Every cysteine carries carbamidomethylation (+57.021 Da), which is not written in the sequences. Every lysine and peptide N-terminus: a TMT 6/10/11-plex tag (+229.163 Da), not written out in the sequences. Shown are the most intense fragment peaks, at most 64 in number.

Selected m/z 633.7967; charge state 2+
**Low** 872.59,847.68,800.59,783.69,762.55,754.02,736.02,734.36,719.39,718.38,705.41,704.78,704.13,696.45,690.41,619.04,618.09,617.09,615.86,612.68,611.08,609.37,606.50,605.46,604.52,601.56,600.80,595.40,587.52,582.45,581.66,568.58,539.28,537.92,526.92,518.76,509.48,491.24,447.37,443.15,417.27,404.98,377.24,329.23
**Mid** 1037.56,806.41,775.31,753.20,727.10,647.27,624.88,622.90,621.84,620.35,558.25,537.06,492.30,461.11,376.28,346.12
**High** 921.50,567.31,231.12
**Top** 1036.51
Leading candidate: VYQWDDPD
Chance of being right: 0.99
Monoisotopic mass: 1265.5767 Da; Bonds covered: 5 of 7; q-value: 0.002; Protein: Fatty acid synthase (FASN, P49327); Organism: Homo sapiens; Observed mass: 1265.579 Da; Termini: one end was not made by the enzyme
Fragment matches: y2 (231.12), y3 (346.12), y4 (461.11), b2 (492.30), b3 (620.35), parent-H2O++ (624.88), y5 (647.27), y6 (775.31), b4 (806.41), b5 (921.50), b6 (1036.51), b6 iso1 (1037.56)

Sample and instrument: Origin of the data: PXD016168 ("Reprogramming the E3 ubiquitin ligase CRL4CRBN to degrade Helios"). The material is from Homo sapiens. Conditions of this sample: run type: fraction series; strain: Jurkat; material: cells; health: T-cell acute lymphoblastic leukemia cell line; time: 4 hours; tmt channels: vehicle (DMSO) x3, ALV1 1 µM, ALV2 1 µM; fraction: 3. The proteins had been digested by trypsin. Instrument: Orbitrap Fusion Lumos; fragmentation: CID. Low-resolution MS/MS; allow 0.5 m/z on fragment masses.